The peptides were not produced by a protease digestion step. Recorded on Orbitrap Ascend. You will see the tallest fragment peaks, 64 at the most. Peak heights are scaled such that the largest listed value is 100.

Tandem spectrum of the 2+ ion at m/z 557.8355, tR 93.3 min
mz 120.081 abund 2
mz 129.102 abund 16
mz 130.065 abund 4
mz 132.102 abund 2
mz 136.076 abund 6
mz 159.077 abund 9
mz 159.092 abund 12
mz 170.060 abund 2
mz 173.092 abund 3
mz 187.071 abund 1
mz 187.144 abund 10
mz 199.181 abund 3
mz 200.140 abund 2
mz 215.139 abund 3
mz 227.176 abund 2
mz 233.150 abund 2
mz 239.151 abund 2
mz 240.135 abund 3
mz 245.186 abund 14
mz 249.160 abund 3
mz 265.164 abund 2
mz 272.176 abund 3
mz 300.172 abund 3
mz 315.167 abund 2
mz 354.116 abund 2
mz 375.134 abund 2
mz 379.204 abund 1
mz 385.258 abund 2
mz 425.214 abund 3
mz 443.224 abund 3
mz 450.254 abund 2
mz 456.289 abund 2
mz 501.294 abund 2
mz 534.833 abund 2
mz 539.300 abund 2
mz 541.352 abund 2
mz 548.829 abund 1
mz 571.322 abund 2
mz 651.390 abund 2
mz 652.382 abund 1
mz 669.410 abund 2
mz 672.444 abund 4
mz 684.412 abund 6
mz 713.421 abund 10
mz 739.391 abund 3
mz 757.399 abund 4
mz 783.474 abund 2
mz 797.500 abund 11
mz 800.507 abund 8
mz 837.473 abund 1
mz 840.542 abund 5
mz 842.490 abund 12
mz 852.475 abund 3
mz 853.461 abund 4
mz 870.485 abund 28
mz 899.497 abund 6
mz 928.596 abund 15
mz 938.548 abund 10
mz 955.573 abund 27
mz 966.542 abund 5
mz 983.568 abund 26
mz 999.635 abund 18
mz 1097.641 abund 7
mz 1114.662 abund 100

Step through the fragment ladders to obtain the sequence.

The precursor has m/z 557.8355 and charge 2+, which gives a neutral mass of 1113.656 Da.

For the y series, read from the C-terminus and start from water plus a proton (19.018):
y1 132.102: +113.084 = L/I
y2 245.186: +113.084 = L/I
y? 672.444: +427.258 = an unread stretch
y? 800.507: +128.063 = Q
y? 928.596: +128.089 = K
y? 999.635: +71.039 = A
Interval from the last y ion to the full peptide (MH+): 115.03 = D

Beginning at a proton (1.007), read the b ions from the N-terminus:
b? 187.071: +186.064 = a gap that could be W, or A + D, or E + G
b? 315.167: +128.096 = K
b? 443.224: +128.057 = Q
b? 571.322: +128.098 = K
b? 757.399: +186.077 = W
b? 870.485: +113.086 = L/I
b? 983.568: +113.083 = L/I
MH+ - H2O - last b ion: 113.09 = L/I

The matching sequence is DAKQKWLLL, which has a calculated mass of 1113.655 Da. Note that the steps do not separate L from I.

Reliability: near certain
Peak annotations: 132.102 y1, 159.077 a2, 159.092 immonium W, 187.071 b2, 227.176 y2-H2O, 245.186 y2, 315.167 b3, 379.204 b6^2, 385.258 internal KQK, 425.214 b4-H2O, 443.224 b4, 456.289 y7-NH3^2, 541.352 internal KWLL, 548.829 precursor-H2O^2, 571.322 b5, 672.444 y5, 739.391 b6-H2O, 757.399 b6, 783.474 y6-NH3, 800.507 y6, 842.490 a7, 852.475 b7-H2O, 853.461 b7-NH3, 870.485 b7, 928.596 y7, 955.573 a8, 966.542 b8-NH3, 983.568 b8, 999.635 y8, 1114.662 precursor